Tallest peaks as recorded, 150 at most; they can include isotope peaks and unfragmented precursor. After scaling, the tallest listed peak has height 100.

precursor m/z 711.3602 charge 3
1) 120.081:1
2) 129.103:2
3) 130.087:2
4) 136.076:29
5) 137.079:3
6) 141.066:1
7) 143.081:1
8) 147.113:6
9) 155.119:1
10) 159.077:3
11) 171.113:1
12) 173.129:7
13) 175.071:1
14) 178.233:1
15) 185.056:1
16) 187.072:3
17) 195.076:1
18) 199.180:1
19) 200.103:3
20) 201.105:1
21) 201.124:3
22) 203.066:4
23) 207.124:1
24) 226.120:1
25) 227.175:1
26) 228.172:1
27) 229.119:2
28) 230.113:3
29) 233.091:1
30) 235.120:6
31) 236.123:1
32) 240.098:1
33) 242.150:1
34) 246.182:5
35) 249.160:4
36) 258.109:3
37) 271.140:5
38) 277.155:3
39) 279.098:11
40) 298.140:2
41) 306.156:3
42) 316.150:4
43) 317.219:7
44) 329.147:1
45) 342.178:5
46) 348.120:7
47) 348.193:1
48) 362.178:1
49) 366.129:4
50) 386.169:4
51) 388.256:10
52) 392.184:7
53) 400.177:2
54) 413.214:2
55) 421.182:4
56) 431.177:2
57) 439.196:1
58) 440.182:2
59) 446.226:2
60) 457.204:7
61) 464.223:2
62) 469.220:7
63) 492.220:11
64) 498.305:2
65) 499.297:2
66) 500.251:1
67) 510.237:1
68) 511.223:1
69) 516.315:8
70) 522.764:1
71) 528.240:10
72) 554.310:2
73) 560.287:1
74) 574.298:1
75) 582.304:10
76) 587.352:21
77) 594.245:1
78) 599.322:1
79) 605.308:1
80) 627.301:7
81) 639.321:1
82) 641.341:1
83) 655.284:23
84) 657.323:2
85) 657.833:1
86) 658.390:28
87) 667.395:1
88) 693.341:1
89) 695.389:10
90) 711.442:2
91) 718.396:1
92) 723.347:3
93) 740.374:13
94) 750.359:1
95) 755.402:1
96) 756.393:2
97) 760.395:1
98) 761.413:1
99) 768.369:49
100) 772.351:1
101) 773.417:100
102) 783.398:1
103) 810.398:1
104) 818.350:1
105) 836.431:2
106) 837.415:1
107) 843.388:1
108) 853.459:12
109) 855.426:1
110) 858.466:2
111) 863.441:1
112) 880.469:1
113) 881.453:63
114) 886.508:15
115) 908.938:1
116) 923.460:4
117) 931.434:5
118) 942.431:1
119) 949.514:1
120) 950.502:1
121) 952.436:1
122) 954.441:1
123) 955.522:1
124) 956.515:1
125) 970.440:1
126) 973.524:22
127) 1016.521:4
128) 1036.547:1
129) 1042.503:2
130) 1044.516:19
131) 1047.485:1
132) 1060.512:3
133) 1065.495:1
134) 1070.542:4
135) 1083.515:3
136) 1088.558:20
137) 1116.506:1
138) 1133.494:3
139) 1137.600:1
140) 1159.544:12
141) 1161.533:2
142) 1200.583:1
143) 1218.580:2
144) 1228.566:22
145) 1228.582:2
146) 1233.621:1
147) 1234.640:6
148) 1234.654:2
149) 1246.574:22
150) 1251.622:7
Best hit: GEPHAYILYDSIDAAQAAVK
Confidence in the match: 99%
Alternatives: none close
Mods: none
Peak identities:
- 129.103: y1-H2O
- 130.087: y1-NH3
- 136.076: imm Y
- 137.079: imm Y isotope
- 143.081: int. AA
- 147.113: y1
- 159.077: a2
- 171.113: int. AV
- 173.129: int. SI-CO
- 175.071: int. DS-CO
- 185.056: int. DS-H2O
- 187.072: b2
- 199.180: int. IL-CO
- 200.103: int. AQ
- 201.105: int. AQ isotope
- 201.124: int. SI
- 203.066: int. DS
- 207.124: int. PH-CO
- 227.175: int. IL
- 228.172: y2-H2O
- 229.119: int. ID
- 235.120: int. PH
- 236.123: int. PH isotope
- 242.150: int. AAV
- 246.182: y2
- 249.160: int. YI-CO
- 258.109: int. DAA
- 271.140: int. AAQ
- 277.155: int. YI
- 279.098: int. YD
- 298.140: int. DSI-H2O
- 306.156: int. PHA
- 316.150: int. DSI
- 317.219: y3
- 342.178: int. AAQA
- 348.120: int. YDS-H2O
- 348.193: int. AYI
- 366.129: int. YDS
- 386.169: int. DAAQ
- 388.256: y4
- 392.184: int. LYD
- 421.182: b4
- 431.177: int. DSID
- 464.223: a5
- 469.220: int. PHAY
- 492.220: b5
- 516.315: y5
- 522.764: b9(2+)
- 582.304: int. PHAYI
- 587.352: y6
- 655.284: b6
- 658.390: y7
- 695.389: int. PHAYIL
- 740.374: a7
- 750.359: b7-H2O
- 755.402: y8-H2O
- 756.393: y8-NH3
- 768.369: b7
- 773.417: y8
- 853.459: a8
- 863.441: b8-H2O
- 881.453: b8
- 886.508: y9
- 955.522: y10-H2O
- 973.524: y10
- 1016.521: a9
- 1044.516: b9
- 1070.542: y11-H2O
- 1088.558: y11
- 1159.544: b10
- 1218.580: a11
- 1228.566: b11-H2O
- 1233.621: y12-H2O
- 1246.574: b11
- 1251.622: y12

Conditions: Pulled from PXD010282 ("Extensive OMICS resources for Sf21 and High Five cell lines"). The study's record names Spodoptera frugiperda and Trichoplusia ni. The proteins underwent trypsin digestion. Note that fragments of known charge are reported as if singly charged.